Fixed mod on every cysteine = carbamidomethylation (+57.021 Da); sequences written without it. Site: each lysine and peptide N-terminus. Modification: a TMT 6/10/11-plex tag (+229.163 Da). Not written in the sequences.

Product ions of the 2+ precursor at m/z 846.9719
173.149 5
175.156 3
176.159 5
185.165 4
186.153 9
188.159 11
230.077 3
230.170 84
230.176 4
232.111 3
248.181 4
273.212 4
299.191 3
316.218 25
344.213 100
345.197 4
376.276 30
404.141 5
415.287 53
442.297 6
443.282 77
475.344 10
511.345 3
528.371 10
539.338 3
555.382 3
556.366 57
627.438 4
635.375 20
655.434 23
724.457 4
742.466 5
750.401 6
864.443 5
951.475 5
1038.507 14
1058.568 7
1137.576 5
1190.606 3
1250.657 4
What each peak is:
  376.276 y1
  475.344 y2
  635.375 y3
  750.401 y4
  864.443 y5
  951.475 y6
  1038.507 y7
  1137.576 y8
  1250.657 y9
  344.213 b1
  443.282 b2
  556.366 b3
  655.434 b4
  742.466 b5
  1058.568 b8
  539.338 b3-17
  724.457 b5-18
  316.218 a1
  415.287 a2
  528.371 a3
  627.438 a4
  230.077 internal ND
  404.141 internal SSND
  230.170 cleaved tag
Putative peptide: NVLVSSNDCVK - 99%
Calculated monoisotopic mass: 1691.9282 Da
Intensity explained: 88%
Backbone bonds with an ion: 10 of 10
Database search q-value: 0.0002
Source protein: Focal adhesion kinase 1 (Ptk2, O35346)
Location: 551-561
Protein's organism: Rattus norvegicus
Order taken from the database: none

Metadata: Sample source (organism): Rattus norvegicus. Recorded for this sample: material: whole brain. The peptides result from digestion with trypsin. Tandem mass spectra were obtained on Orbitrap Fusion by means of HCD fragmentation.